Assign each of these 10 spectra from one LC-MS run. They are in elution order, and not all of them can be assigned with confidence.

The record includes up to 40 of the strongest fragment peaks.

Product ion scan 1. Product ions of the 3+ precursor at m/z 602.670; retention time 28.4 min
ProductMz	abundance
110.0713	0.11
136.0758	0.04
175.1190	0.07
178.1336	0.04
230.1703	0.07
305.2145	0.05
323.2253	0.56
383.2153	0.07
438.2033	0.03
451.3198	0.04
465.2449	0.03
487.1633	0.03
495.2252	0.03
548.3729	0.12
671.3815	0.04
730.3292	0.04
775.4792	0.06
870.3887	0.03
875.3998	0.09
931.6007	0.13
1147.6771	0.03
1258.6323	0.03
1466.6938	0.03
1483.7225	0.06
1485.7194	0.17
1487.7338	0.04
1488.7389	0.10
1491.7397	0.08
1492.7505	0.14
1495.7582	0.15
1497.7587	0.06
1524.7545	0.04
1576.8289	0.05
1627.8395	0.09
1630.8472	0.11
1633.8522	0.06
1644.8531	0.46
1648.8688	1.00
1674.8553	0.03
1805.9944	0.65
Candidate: [TMTpro]-C[Carbamidomethyl]GHTN[Deamidated]NLRPK[TMTpro]
ID confidence: probable, 85%
Mods: a TMTpro tag on the N-terminus, carbamidomethylation on C1, deamidation on N5 and a TMTpro tag on K10; Bond coverage: 6 of 9; From protein: Ubiquitin-ribosomal protein eL40 fusion protein (Uba52, P62986); Order taken from the database: G2-H3, T4-N5, L7-R8
Explained peaks: immonium H = 110.0713; tag ion = 305.2145; b5^2 = 438.2033; y1 = 451.3198; b1 = 465.2449; b6^2 = 495.2252; y2 = 548.3729; y9^2 = 671.3815; b5 = 875.3998; y5 = 931.6007; y7 = 1147.6771; b8 = 1258.6323; parent = 1805.9944

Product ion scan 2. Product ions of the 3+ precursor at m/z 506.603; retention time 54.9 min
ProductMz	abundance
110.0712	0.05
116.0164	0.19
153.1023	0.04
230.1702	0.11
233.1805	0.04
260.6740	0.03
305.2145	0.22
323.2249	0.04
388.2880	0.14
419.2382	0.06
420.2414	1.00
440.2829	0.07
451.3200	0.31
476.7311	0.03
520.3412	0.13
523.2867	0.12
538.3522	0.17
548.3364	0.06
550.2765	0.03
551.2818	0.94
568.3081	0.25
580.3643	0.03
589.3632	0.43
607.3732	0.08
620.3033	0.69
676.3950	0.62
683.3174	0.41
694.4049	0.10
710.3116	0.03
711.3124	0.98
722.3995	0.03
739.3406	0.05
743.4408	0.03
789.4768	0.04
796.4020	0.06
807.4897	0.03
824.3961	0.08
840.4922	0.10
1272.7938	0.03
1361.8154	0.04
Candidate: [TMTpro]-DMC[Carbamidomethyl]LSSS[Dehydrated]K[TMTpro]
ID confidence: uncertain, 40%
Could also be: [TMTpro]-DMC[Carbamidomethyl]LSS[Dehydrated]SK[TMTpro] (uncertain, 40%)
The site of the modification is ambiguous.
From protein: Synaptic vesicle glycoprotein 2B (Sv2b, Q63564)
Explained peaks (first sequence): y2^2 = 260.6740; tag ion = 305.2145; b1 = 420.2414; y1 = 451.3200; y2 = 520.3412; a2 = 523.2867; b2 = 551.2818; y3-18 = 589.3632; y3 = 607.3732; y4-18 = 676.3950; a3 = 683.3174; y4 = 694.4049; b3 = 711.3124; y5-18 = 789.4768; a4 = 796.4020; y5 = 807.4897; b4 = 824.3961

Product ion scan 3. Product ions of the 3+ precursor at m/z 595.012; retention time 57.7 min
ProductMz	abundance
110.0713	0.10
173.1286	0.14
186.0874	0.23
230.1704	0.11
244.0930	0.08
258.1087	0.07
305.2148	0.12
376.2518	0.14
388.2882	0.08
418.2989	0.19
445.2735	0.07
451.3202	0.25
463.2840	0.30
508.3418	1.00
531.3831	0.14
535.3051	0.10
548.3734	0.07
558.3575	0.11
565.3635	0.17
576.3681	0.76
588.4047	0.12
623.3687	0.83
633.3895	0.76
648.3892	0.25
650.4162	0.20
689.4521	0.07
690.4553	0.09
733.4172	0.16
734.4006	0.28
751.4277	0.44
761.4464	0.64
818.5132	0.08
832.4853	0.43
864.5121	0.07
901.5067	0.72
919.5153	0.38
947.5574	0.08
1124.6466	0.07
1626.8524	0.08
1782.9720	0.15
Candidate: [TMTpro]-ASLGQASIQN[Deamidated]GK[TMTpro]
ID confidence: secure, 99%
Mods: a TMTpro tag on the N-terminus, deamidation on N10 and a TMTpro tag on K12; Bond coverage: 11 of 11; From protein: Serine/threonine-protein kinase MARK2 (Mark2, O08679); Order taken from the database: none
Explained peaks: int(GQ) = 186.0874; int(QN[Deamidated]) = 244.0930; tag ion = 305.2148; b1 = 376.2518; b2-18 = 445.2735; y1 = 451.3202; b2 = 463.2840; y2 = 508.3418; a3 = 548.3734; b3-18 = 558.3575; b3 = 576.3681; y3 = 623.3687; b4 = 633.3895; y4-18 = 733.4172; y4-17 = 734.4006; y4 = 751.4277; b5 = 761.4464; b6 = 832.4853; y5 = 864.5121; b7-18 = 901.5067; b7 = 919.5153

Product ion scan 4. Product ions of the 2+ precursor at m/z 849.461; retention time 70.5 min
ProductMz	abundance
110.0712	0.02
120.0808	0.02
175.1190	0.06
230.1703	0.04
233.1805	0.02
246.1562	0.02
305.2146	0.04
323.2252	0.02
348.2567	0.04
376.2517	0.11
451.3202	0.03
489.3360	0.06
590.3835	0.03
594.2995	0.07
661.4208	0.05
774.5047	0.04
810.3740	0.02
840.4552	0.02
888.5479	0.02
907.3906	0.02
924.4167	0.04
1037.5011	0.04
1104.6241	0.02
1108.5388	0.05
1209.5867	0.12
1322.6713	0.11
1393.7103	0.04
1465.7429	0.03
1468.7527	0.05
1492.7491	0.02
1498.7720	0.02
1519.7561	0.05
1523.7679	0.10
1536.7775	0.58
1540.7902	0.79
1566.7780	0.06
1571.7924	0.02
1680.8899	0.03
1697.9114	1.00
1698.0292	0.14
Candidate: [TMTpro]-AITALNSESNFAR
ID confidence: secure, 99%
Mods: a TMTpro tag on the N-terminus; Bond coverage: 9 of 12; Order taken from the database: S7-E8, S9-F11
Explained peaks: immonium F = 120.0808; y1 = 175.1190; y2 = 246.1562; tag ion = 305.2146; a1 = 348.2567; b1 = 376.2517; b2 = 489.3360; b3 = 590.3835; y5 = 594.2995; b4 = 661.4208; b5 = 774.5047; y7 = 810.3740; parent-18^2 = 840.4552; b6 = 888.5479; y8-17 = 907.3906; y8 = 924.4167; y9 = 1037.5011; b8 = 1104.6241; y10 = 1108.5388; y11 = 1209.5867; y12 = 1322.6713; parent = 1697.9114

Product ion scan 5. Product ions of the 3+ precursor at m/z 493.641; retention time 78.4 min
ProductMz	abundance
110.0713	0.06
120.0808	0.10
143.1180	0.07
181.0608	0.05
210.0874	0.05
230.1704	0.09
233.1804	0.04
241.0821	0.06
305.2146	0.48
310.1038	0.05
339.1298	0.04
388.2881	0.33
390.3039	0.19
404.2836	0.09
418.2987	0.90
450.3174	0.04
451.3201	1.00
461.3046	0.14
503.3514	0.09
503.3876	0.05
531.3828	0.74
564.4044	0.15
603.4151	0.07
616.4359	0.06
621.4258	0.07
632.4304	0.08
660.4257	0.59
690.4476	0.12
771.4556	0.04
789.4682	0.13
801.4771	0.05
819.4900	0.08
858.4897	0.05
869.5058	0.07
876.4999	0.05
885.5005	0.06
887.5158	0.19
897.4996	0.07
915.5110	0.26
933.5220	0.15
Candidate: [TMTpro]-ILEES[Dehydrated]GLK[TMTpro]
ID confidence: probable, 85%
Mods: a TMTpro tag on the N-terminus, dehydration on S5 and a TMTpro tag on K8; Bond coverage: 7 of 7; Order taken from the database: none
Explained peaks: tag ion = 305.2146; a1 = 390.3039; b1 = 418.2987; y1 = 451.3201; a2 = 503.3876; b2 = 531.3828; y2 = 564.4044; y3-18 = 603.4151; y3 = 621.4258; a3 = 632.4304; b3 = 660.4257; y4 = 690.4476; b4-18 = 771.4556; b4 = 789.4682; y5-18 = 801.4771; y5 = 819.4900; b5 = 858.4897; a6 = 887.5158; b6-18 = 897.4996; b6 = 915.5110

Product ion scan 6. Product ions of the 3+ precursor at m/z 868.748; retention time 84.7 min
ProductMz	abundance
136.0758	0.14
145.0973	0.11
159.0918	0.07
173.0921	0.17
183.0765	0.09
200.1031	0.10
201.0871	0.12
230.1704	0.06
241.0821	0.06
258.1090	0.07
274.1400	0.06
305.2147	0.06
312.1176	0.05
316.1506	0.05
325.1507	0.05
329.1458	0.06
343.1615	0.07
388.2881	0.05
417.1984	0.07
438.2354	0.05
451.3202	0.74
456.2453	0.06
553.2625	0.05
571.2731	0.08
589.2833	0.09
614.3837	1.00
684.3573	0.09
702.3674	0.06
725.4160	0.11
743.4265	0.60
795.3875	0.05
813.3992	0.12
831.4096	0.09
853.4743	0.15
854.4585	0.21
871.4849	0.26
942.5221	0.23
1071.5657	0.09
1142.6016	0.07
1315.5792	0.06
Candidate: TATSLDLEWDNSEAEAQEYK[TMTpro]
ID confidence: secure, 99%
Mods: a TMTpro tag on K20; Bond coverage: 12 of 19; From protein: Tenascin-R (Tnr, Q05546); Order taken from the database: T1-A2, S4-D6, W9-E13
Explained peaks: immonium Y = 136.0758; a2 = 145.0973; immonium W = 159.0918; b2 = 173.0921; int(EA-18) = 183.0765; int(AQ) = 200.1031; int(EA) = 201.0871; int(QE) = 258.1090; b3 = 274.1400; tag ion = 305.2147; int(SLD) = 316.1506; int(EAQ) = 329.1458; b4-18 = 343.1615; int(TSLD) = 417.1984; y1 = 451.3202; b5-18 = 456.2453; b6-18 = 571.2731; b6 = 589.2833; y2 = 614.3837; b7-18 = 684.3573; b7 = 702.3674; y3-18 = 725.4160; y3 = 743.4265; b8-18 = 813.3992; b8 = 831.4096; y4-18 = 853.4743; y4-17 = 854.4585; y4 = 871.4849; y5 = 942.5221; y6 = 1071.5657; y7 = 1142.6016; b12-18 = 1315.5792

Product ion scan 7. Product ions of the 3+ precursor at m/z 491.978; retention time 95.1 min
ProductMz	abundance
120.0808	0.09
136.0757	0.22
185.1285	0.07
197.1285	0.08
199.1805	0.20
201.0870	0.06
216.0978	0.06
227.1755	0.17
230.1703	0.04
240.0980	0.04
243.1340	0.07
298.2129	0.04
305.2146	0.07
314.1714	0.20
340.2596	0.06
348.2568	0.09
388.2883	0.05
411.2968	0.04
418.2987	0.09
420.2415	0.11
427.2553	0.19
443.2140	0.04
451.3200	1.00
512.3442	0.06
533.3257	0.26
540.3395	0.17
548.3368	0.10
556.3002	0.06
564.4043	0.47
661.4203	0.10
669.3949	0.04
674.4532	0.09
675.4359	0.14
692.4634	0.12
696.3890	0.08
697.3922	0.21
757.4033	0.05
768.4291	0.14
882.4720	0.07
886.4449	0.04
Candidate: ILLAELEQLK[TMTpro]
ID confidence: secure, 99%
Mods: a TMTpro tag on K10; Bond coverage: 7 of 9; From protein: Vimentin (Vim, P31000); Order taken from the database: L6-E7
Explained peaks: int(LA) = 185.1285; a2 = 199.1805; int(AE) = 201.0870; b2 = 227.1755; int(EL) = 243.1340; int(LLA) = 298.2129; tag ion = 305.2146; int(LAE) = 314.1714; b3 = 340.2596; b4 = 411.2968; int(LLAE) = 427.2553; int(AELE) = 443.2140; y1 = 451.3200; a5 = 512.3442; b5 = 540.3395; y2 = 564.4043; y3-18 = 674.4532; y3-17 = 675.4359; y3 = 692.4634

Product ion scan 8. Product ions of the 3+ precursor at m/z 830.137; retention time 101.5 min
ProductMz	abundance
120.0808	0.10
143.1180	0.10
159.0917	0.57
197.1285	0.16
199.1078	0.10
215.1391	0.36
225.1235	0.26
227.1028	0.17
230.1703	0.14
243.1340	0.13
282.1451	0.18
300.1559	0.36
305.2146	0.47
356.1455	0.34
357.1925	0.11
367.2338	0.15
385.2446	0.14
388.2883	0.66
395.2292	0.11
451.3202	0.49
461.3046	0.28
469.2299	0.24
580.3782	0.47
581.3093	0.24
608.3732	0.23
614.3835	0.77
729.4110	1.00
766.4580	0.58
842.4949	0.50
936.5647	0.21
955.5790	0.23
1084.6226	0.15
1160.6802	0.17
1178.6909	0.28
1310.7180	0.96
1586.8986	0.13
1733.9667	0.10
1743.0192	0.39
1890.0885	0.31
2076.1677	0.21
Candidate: EIGLWFK[TMTpro]PEELIDYK[TMTpro]
ID confidence: secure, 99%
Mods: a TMTpro tag on K7 and a TMTpro tag on K15; Bond coverage: 12 of 14; Order taken from the database: E1-I2, P8-E9
Explained peaks: immonium F = 120.0808; immonium W = 159.0917; int(PE-28) = 199.1078; a2 = 215.1391; b2-18 = 225.1235; int(PE) = 227.1028; b2 = 243.1340; b3-18 = 282.1451; b3 = 300.1559; tag ion = 305.2146; int(PEE) = 356.1455; int(GLW) = 357.1925; b4-18 = 395.2292; y1 = 451.3202; int(PEEL) = 469.2299; int(FK[TMTpro]) = 580.3782; b5-18 = 581.3093; y2 = 614.3835; y3 = 729.4110; int(WFK[TMTpro]) = 766.4580; y4 = 842.4949; y5 = 955.5790; y6 = 1084.6226; b7-18 = 1160.6802; b7 = 1178.6909; y8 = 1310.7180; y9 = 1743.0192; y10 = 1890.0885; y11 = 2076.1677

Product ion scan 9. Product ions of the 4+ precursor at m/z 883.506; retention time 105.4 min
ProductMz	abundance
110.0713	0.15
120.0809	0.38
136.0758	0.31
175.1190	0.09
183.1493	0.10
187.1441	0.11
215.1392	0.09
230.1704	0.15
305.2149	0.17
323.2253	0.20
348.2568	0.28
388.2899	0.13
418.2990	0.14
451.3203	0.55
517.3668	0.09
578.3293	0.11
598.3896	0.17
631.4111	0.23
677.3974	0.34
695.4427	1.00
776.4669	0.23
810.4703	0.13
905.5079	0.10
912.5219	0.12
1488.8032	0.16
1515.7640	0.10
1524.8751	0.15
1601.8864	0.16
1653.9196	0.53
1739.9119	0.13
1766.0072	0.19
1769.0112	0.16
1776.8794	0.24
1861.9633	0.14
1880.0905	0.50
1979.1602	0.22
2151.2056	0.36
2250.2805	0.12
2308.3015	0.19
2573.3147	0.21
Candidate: [TMTpro]-C[Carbamidomethyl]IVVEEGK[TMTpro]EILVGDVGVTITDPFK[TMTpro] selected as M+1
ID confidence: probable, 90%
Mods: a TMTpro tag on the N-terminus, carbamidomethylation on C1, a TMTpro tag on K8 and a TMTpro tag on K24; Bond coverage: 9 of 23; Order taken from the database: C1-I2, E6-I10, L11-T20
Explained peaks: immonium F = 120.0809; tag ion = 305.2149; y1 = 451.3203; b2 = 578.3293; y2 = 598.3896; b3 = 677.3974; y3 = 695.4427; b4 = 776.4669; y4 = 810.4703; b5 = 905.5079; y23-17^2 = 1524.8751; b10 = 1766.0072

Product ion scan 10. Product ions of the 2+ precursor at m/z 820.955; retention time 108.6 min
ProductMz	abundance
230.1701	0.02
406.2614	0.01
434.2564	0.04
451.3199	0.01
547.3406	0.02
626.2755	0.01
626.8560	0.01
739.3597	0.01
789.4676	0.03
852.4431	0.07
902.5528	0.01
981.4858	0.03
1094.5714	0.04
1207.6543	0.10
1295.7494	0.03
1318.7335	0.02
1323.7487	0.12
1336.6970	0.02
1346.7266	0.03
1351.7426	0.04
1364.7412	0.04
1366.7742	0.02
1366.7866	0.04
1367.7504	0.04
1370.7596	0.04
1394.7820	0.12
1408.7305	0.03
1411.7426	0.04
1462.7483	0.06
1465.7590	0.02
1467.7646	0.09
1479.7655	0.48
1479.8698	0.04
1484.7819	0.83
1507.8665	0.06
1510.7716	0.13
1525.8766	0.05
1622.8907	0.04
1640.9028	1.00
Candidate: unknown

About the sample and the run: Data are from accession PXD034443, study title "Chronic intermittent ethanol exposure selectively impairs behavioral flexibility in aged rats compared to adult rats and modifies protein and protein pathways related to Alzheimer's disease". The sample was obtained from Rattus norvegicus. Recorded for this sample: material: hippocampus; time: young adult (8 weeks old at start); tmt mix: ethanol gavage and water gavage rats; fraction: 4. Protein cleavage by trypsin. Spectra were acquired on Q Exactive HF.